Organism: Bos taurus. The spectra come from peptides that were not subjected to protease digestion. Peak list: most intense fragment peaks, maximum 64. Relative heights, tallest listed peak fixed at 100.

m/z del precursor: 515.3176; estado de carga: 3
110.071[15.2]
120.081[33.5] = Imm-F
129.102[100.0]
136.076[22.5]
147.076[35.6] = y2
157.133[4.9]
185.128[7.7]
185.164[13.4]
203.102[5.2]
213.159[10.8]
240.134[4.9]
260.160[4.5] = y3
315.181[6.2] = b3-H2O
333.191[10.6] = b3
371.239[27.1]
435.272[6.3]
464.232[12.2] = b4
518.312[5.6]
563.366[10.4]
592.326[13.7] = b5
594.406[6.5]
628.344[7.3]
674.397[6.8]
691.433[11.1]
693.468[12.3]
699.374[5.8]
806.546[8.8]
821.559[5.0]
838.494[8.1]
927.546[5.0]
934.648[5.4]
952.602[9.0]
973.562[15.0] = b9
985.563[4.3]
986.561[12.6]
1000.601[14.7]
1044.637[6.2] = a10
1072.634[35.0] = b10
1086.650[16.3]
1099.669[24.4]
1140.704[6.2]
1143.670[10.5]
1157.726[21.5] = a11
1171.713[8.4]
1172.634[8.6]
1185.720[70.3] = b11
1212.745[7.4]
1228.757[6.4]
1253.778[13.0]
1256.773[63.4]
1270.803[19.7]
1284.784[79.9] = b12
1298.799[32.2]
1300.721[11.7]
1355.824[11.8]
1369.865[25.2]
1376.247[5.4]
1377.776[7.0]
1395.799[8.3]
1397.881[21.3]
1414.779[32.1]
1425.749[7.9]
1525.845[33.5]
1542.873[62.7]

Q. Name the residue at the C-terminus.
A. Glycine (G).

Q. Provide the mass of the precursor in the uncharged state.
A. 1542.931 Da, calculated as (m/z − 1.00728) × 3.

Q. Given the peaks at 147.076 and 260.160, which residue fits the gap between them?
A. Between the peaks lies a gap of 113.084, matching leucine or isoleucine (L/I), for which the residue mass is 113.084.

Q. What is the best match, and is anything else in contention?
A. GKFMKPGKVVLVLAG
Reliability: very high
Could also be: none

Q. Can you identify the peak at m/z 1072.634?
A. You are looking at b10 at m/z 1072.634, which corresponds to the first 10 residues (GKFMKPGKVV), charge 1+.

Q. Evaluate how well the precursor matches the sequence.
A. Referenced to the computed m/z of 515.3179, the error is -0.7 ppm.

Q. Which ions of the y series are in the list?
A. y2 and y3.

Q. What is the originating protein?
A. Large ribosomal subunit protein eL27 (RPL27, P61356), residues 2 to 16.